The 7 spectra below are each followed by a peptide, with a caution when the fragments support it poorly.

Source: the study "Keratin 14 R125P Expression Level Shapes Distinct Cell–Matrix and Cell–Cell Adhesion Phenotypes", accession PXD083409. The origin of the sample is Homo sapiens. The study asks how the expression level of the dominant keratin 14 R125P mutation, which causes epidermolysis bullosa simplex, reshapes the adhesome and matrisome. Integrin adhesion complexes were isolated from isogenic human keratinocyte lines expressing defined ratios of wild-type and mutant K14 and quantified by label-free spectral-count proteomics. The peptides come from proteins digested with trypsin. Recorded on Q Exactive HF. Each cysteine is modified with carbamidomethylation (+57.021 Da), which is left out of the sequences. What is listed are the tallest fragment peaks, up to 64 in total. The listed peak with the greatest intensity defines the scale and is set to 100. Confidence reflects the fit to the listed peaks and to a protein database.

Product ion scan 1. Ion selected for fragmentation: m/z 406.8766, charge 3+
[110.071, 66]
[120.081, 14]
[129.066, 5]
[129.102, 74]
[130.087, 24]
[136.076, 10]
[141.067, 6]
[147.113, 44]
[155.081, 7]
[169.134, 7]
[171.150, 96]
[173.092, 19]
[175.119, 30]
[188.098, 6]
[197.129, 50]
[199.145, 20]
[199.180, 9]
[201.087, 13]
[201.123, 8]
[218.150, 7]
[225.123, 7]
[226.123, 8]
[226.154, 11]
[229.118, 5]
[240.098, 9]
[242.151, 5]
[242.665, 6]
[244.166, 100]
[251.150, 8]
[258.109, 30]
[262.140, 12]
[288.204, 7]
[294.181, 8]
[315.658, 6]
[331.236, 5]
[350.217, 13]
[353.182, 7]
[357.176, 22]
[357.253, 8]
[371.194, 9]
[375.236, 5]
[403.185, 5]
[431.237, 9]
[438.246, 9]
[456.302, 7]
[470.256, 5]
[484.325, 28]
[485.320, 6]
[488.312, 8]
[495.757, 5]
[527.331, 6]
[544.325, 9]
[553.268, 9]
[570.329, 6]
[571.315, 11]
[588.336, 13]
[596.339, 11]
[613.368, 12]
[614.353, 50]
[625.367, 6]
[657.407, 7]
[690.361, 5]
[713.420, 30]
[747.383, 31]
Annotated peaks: 175.119 -> y1; 288.204 -> y2; 456.302 -> y4; 527.331 -> y5; 690.361 -> y6; 747.383 -> y7; 438.246 -> y8(2+); 495.757 -> y9(2+); 553.268 -> y10(2+); 229.118 -> b2; 201.123 -> a2
Top hit: IDDKGM(+31.99)APALR
Est. probability: 0.40
Runners-up: other (0.60)

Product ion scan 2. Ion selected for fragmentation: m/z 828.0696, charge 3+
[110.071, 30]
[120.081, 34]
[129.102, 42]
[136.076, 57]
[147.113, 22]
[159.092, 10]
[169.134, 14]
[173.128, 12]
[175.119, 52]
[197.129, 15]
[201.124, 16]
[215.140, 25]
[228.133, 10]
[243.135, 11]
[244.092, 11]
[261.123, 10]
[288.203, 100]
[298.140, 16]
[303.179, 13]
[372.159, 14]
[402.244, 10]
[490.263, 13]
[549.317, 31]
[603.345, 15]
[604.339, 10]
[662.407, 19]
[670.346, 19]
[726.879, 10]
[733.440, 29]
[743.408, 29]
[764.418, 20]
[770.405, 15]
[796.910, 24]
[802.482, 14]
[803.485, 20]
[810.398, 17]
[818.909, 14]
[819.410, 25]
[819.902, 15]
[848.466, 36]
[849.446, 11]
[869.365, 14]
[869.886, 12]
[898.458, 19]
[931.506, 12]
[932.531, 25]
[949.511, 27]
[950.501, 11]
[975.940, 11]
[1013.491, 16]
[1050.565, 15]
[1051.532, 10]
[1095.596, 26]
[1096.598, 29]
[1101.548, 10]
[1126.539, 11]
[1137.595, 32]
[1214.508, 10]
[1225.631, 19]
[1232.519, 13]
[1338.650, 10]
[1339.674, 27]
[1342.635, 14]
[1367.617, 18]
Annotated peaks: 175.119 -> y1; 303.179 -> y2; 402.244 -> y3; 549.317 -> y4; 662.407 -> y5; 733.440 -> y6; 848.466 -> y7; 949.511 -> y8; 1050.565 -> y9; 1137.595 -> y10; 243.135 -> b2; 1232.519 -> b10; 931.506 -> y8-18; 1214.508 -> b10-18; 215.140 -> a2; 120.081 -> imm(F); 159.092 -> imm(W)
Top hit: ELMGPW(+31.99)NKDEISTTDAIFVQR
Est. probability: 0.55
Runners-up: ELM(+31.99)GPWNKDEISTTDAIFVQR (0.30); other (0.15)

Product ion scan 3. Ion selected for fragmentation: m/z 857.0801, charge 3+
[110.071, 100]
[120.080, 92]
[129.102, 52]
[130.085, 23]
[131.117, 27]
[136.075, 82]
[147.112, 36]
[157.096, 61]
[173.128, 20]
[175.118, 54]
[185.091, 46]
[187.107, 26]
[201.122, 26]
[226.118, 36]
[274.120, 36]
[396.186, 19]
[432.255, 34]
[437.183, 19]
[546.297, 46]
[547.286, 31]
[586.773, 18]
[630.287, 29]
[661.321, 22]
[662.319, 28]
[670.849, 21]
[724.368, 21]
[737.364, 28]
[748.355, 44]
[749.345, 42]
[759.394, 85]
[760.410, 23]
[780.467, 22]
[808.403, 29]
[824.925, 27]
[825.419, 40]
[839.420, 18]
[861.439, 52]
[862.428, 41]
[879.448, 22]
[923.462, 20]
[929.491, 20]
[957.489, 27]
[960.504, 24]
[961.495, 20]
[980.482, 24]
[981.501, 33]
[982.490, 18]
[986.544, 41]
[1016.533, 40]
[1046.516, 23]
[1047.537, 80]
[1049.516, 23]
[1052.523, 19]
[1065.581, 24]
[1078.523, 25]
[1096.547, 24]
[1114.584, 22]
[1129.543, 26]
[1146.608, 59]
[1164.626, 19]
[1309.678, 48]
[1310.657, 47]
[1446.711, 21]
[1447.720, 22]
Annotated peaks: nothing assigned
Top hit: unidentified

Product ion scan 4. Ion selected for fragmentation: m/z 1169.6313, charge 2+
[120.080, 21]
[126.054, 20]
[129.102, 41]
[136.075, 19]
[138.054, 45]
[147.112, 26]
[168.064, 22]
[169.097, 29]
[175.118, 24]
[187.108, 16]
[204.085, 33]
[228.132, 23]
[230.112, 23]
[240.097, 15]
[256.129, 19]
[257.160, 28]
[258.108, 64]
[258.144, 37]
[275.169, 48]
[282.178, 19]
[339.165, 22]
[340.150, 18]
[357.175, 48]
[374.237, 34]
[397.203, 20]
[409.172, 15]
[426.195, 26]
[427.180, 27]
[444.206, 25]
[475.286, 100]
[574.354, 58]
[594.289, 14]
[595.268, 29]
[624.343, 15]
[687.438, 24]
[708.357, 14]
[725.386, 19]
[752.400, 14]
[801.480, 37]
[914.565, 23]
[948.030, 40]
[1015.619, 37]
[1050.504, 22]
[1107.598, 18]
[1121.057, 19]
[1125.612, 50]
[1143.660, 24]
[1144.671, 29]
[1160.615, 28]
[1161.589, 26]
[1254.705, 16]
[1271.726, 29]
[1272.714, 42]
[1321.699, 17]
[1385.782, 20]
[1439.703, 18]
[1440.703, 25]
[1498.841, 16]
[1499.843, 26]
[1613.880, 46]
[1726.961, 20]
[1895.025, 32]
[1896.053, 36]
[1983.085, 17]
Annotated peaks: 147.112 -> y1; 275.169 -> y2; 374.237 -> y3; 475.286 -> y4; 574.354 -> y5; 687.438 -> y6; 801.480 -> y7; 914.565 -> y8; 1015.619 -> y9; 1143.660 -> y10; 1271.726 -> y11; 1498.841 -> y13; 1613.880 -> y14; 1726.961 -> y15; 948.030 -> y17(2+); 258.108 -> b2; 357.175 -> b3; 444.206 -> b4; 725.386 -> b7; 129.102 -> y1-18; 257.160 -> y2-18; 258.144 -> y2-17; 1254.705 -> y11-17; 240.097 -> b2-18; 339.165 -> b3-18; 340.150 -> b3-17; 426.195 -> b4-18; 427.180 -> b4-17; 594.289 -> b6-18; 595.268 -> b6-17; 708.357 -> b7-17; 1050.504 -> b10-17; 230.112 -> a2; 1160.615 -> p-18(2+); 169.097 -> internal-PA; 187.108 -> internal-VS; 228.132 -> internal-NL; 256.129 -> internal-SPA; 282.178 -> internal-PAL; 1144.671 -> y10 iso1; 1499.843 -> y13 iso1
Top hit: QEVSPALN(+0.98)NLQQTLNIVTVQK
Est. probability: 0.35
Runners-up: QEVSPALNN(+0.98)LQQTLNIVTVQK (0.35); QEVSPALNNLQ(+0.98)QTLNIVTVQK (0.15); QEVSPALNNLQQ(+0.98)TLNIVTVQK (0.05)

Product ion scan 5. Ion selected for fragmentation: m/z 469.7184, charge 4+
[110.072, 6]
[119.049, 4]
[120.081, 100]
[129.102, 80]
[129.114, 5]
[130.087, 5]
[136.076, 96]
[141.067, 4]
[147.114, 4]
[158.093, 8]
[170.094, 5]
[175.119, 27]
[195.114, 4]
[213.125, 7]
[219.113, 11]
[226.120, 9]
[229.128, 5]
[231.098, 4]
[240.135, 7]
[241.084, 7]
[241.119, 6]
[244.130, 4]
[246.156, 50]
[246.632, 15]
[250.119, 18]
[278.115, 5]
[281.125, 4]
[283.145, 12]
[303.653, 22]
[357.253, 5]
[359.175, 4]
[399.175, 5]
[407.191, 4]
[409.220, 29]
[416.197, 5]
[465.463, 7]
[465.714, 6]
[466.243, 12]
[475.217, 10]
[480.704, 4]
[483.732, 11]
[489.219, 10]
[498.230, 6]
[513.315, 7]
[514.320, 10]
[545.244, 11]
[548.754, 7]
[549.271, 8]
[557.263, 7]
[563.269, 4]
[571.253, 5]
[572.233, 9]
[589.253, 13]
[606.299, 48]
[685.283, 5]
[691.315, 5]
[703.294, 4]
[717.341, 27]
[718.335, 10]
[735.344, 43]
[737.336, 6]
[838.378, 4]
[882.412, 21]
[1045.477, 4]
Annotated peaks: 175.119 -> y1; 246.156 -> y2; 409.220 -> y3; 466.243 -> y4; 606.299 -> y6; 303.653 -> y6(2+); 735.344 -> y7; 882.412 -> y8; 1045.477 -> y9; 589.253 -> b5; 717.341 -> b6; 359.175 -> b6(2+); 416.197 -> b7(2+); 158.093 -> y1-17; 229.128 -> y2-17; 240.135 -> b2-18; 241.119 -> b2-17; 407.191 -> b7-18(2+); 489.219 -> b8-17(2+); 465.463 -> p-17(4+); 141.067 -> internal-GT(-18.01); 244.130 -> internal-DK; 250.119 -> internal-NY-28; 278.115 -> internal-NY; 120.081 -> imm(F); 129.114 -> imm(R); 136.076 -> imm(Y); 465.714 -> p-17(4+) iso1
Top hit: KEESDKNYFEGT(-18.01)GYAR
Est. probability: 0.90
Precursor error: +0.5 ppm | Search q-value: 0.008

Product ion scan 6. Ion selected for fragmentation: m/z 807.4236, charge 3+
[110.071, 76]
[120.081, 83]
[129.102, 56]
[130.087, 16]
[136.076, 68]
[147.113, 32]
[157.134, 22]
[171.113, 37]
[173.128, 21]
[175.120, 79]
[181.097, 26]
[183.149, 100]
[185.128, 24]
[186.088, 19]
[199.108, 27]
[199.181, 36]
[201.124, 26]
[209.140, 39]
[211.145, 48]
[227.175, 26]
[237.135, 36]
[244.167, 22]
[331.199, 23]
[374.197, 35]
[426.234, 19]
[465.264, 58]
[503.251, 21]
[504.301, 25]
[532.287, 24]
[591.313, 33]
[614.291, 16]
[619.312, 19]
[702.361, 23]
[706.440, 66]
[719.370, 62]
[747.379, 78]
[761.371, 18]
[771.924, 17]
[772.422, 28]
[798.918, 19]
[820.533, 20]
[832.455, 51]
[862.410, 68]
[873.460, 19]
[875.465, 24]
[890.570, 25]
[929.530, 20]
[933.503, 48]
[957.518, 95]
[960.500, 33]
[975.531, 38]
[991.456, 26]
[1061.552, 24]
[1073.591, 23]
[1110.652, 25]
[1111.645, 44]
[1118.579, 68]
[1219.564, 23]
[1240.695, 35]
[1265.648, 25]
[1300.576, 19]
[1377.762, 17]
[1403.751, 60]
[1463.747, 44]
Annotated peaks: 175.120 -> y1; 591.313 -> y5; 719.370 -> y6; 832.455 -> y7; 933.503 -> y8; 1061.552 -> y9; 1118.579 -> y10; 1265.648 -> y11; 1463.747 -> y13; 426.234 -> b4; 747.379 -> b7; 374.197 -> b7(2+); 957.518 -> b9; 532.287 -> internal-P(+15.99)HAPI; 110.071 -> imm(H); 120.081 -> imm(F)
Top hit: VPTQP(+15.99)HAPIPTFGQTIQTTVDR
Est. probability: 0.30
Runners-up: VPTQPH(+15.99)APIPTFGQTIQTTVDR (0.30); VP(+15.99)TQPHAPIPTFGQTIQTTVDR (0.10); other (0.30)

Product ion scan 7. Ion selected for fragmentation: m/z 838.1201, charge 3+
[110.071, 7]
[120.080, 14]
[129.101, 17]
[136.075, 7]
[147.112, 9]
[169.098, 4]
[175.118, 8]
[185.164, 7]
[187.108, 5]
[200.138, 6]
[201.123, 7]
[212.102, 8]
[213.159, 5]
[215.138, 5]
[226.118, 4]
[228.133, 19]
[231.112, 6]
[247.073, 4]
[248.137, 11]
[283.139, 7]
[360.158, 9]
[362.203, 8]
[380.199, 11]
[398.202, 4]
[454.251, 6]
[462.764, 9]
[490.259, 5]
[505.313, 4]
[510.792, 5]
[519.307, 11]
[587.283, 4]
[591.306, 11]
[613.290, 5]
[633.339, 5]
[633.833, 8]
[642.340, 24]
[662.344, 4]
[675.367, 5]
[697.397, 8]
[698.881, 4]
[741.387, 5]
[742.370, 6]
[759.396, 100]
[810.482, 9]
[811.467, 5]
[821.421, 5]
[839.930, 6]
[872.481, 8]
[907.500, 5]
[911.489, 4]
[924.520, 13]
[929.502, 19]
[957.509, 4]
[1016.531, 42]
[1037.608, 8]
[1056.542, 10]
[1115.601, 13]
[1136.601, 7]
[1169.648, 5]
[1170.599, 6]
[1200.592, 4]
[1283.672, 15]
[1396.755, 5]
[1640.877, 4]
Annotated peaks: 147.112 -> y1; 362.203 -> y3; 490.259 -> y4; 591.306 -> y5; 662.344 -> y6; 759.396 -> y7; 380.199 -> y7(2+); 872.481 -> y8; 929.502 -> y9; 1016.531 -> y10; 1115.601 -> y11; 228.133 -> b2; 697.397 -> b7; 810.482 -> b8; 924.520 -> b9; 462.764 -> b9(2+); 1037.608 -> b10; 519.307 -> b10(2+); 1283.672 -> b12; 642.340 -> b12(2+); 1396.755 -> b13; 698.881 -> b13(2+); 129.101 -> y1-18; 741.387 -> y7-18; 742.370 -> y7-17; 911.489 -> y9-18; 907.500 -> b9-17; 454.251 -> b9-17(2+); 510.792 -> b10-17(2+); 633.339 -> b12-18(2+); 200.138 -> a2; 169.098 -> internal-PA; 185.164 -> internal-LV-28; 187.108 -> internal-VS; 213.159 -> internal-LV; 247.073 -> internal-MD; 360.158 -> internal-LMD; 398.202 -> internal-PATQ; 613.290 -> internal-PATQSQ
Top hit: LNGGKVQLNLMDLVSGIPATQSQK via the M+1 peak
Est. probability: 0.90